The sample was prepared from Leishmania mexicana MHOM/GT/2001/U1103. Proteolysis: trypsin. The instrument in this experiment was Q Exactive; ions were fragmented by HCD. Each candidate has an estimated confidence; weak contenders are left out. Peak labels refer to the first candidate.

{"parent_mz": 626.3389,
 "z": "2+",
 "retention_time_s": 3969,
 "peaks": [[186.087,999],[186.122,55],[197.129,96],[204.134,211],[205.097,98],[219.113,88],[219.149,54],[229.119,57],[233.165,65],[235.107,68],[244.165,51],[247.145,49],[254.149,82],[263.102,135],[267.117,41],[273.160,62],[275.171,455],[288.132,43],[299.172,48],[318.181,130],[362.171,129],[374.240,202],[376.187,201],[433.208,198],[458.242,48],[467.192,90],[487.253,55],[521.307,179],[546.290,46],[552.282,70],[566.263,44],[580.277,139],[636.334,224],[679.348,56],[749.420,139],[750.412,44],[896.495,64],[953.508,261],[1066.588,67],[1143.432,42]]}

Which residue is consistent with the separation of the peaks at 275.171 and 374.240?
The distance between the peaks is 99.069, which fits the residue mass of valine (V), 99.068.

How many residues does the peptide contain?
It has 12 residues.

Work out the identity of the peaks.
204.13 -> y2 +GK, 275.17 -> y3 +A, 374.24 -> y4 +V, 521.31 -> y5 +F, 636.33 -> y6 +D, 749.42 -> y7 +I, 896.50 -> y8 +F, 953.51 -> y9 +G, 1066.59 -> y10 +I, 186.09 -> b2 +GQ, 299.17 -> b3 +I, 186.12 -> y2-H2O, 205.10 -> int. GF, 219.15 -> int. FV-CO, 229.12 -> int. ID, 235.11 -> int. DF-CO, 247.15 -> int. FV, 263.10 -> int. DF, 318.18 -> int. IGF, 362.17 -> int. DFV, 376.19 -> int. FID, 433.21 -> int. GFID

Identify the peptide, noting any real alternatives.
1. GQIGFIDFVAGK, 99%

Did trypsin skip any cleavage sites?
None present.

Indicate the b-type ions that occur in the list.
b2 and b3.

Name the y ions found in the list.
y2, y3, y4, y5, y6, y7, y8, y9 and y10.